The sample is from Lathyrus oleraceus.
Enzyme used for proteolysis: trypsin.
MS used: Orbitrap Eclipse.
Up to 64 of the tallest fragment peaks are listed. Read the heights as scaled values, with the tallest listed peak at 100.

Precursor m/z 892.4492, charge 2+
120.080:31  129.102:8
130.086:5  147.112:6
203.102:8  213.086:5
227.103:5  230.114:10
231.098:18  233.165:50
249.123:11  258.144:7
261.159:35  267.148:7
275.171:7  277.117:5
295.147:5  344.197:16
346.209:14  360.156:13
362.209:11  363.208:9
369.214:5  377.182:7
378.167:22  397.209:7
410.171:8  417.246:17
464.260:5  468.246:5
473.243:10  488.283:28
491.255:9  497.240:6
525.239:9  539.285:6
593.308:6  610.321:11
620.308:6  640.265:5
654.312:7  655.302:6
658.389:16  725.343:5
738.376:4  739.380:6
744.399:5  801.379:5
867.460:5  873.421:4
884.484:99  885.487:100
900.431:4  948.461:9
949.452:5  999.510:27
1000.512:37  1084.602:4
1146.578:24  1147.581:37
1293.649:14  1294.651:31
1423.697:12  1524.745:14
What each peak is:
885.49 → y9 isotope
884.48 → y9
233.17 → a2
261.16 → b2
120.08 → immonium F
488.28 → y5
999.51 → y10
1146.58 → y11
378.17 → int. FTQ(+0.98)
231.10 → int. TQ(+0.98)
417.25 → y4
344.20 → b3-H2O
658.39 → y7
1293.65 → y12
346.21 → y3
360.16 → int. FDP
362.21 → b3
249.12 → int. FT
473.24 → b4-H2O
491.26 → b4
129.10 → y1-H2O
410.17 → int. FFD
203.10 → int. TQ(+0.98)-CO
267.15 → int. FF-CO
397.21 → int. PEGI
258.14 → y2-NH3
275.17 → y2
147.11 → y1
620.31 → b5-H2O
539.29 → int. PEGIAA
867.46 → y9-NH3
213.09 → int. DP
227.10 → int. PE
277.12 → int. Q(+0.98)F
468.25 → int. PEGIA
130.09 → y1-NH3
295.15 → int. FF
Top hit: IFTQ(+0.98)FFDPEGIAAAQK 0.99
Mods: deamidation on Q4
Elemental formula: C84H122N18O25
Error: +0.6 ppm
Intensity explained: 71%
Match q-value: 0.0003
Species: Pisum sativum
Observed mass: 1782.884 Da